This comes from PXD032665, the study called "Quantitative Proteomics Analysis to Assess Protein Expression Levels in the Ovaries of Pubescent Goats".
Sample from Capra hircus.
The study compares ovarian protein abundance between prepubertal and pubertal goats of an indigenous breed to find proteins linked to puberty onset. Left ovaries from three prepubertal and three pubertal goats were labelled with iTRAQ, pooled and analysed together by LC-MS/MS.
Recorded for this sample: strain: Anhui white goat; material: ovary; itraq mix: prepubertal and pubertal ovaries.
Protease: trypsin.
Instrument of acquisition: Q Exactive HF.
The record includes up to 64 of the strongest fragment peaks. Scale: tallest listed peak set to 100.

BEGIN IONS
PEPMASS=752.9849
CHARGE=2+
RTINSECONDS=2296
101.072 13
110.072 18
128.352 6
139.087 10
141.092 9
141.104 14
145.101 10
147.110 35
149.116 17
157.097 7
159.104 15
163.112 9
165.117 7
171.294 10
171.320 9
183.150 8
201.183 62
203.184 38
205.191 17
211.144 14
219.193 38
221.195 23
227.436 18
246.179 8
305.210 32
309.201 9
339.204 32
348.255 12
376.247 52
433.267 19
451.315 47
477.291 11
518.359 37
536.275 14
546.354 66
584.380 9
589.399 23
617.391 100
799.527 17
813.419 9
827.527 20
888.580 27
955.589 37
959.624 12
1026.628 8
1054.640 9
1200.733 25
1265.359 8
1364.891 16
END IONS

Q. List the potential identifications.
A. (itraq8)-AGLAPLQVK(itraq8)
Probability: 99%
Alternatives: -

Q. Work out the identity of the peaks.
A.
101.072 → Imm-Q
183.150 → int(PL-CO)
211.144 → int(PL)
305.210 → whole tag
339.204 → int(PLQ)
348.255 → a1
376.247 → b1
433.267 → b2
451.315 → y1
518.359 → a3
546.354 → b3
589.399 → a4
617.391 → b4
799.527 → a6
827.527 → b6
888.580 → y5
955.589 → b7
959.624 → y6
1054.640 → b8